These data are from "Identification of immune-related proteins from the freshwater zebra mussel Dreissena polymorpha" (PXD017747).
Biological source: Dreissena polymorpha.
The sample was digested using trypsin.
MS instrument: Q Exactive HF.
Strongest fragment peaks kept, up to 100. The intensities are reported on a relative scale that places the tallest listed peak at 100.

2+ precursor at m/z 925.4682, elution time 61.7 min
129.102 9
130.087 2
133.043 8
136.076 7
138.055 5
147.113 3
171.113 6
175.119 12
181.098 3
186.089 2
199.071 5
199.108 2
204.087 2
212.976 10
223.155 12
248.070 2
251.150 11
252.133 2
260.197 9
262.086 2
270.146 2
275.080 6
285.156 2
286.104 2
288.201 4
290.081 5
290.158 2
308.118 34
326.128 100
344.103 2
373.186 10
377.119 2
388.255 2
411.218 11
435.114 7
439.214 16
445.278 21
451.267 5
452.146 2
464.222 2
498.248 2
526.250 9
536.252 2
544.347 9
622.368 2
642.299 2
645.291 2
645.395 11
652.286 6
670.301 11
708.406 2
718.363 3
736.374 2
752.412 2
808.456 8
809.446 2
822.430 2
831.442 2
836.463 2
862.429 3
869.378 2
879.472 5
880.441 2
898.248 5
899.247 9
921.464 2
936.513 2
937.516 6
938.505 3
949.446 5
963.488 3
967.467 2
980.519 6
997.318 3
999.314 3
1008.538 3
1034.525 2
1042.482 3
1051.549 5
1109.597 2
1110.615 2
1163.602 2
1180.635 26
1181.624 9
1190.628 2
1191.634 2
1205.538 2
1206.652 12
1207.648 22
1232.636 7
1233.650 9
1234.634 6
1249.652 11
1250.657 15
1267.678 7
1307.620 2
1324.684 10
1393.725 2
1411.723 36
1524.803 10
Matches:
1. GMHISGSPFQYTVGQLK - secure
Modifications: none
Molecular formula: C83H128N22O24S
Precursor error: +1.4 ppm
Bonds covered: 14 of 16
Observed mass: 1848.922 Da
Ion assignments: y1+ +K 147.113; y2+ +L 260.197; y3+ +Q 388.255; y4+ +G 445.278; y5+ +V 544.347; y6+ +T 645.395; y7+ +Y 808.456; y8+ +Q 936.513; y10+ +PF 1180.635; y11+ +S 1267.678; y12+ +G 1324.684; y13+ +S 1411.723; y14+ +I 1524.803; y15++ +H 831.442; b3+ +GMH 326.128; b4+ +I 439.214; b5+ +S 526.250; b7+ +GS 670.301; b10+ +PFQ 1042.482; b11+ +Y 1205.538; y1-H2O+ 129.102; y1-NH3+ 130.087; y10-NH3+ 1163.602; y11-H2O+ 1249.652; y11-NH3+ 1250.657; y13-H2O+ 1393.725; y15-H2O++ 822.430; b3-H2O+ 308.118; b7-H2O+ 652.286; b12-NH3++ 645.291; a4+ 411.218; a5+ 498.248; a7+ 642.299; internal-GQ 186.089; internal-HI-CO 223.155; internal-HI 251.150; internal-VGQ 285.156; internal-PFQ 373.186; internal-PFQY 536.252; Imm-Y 136.076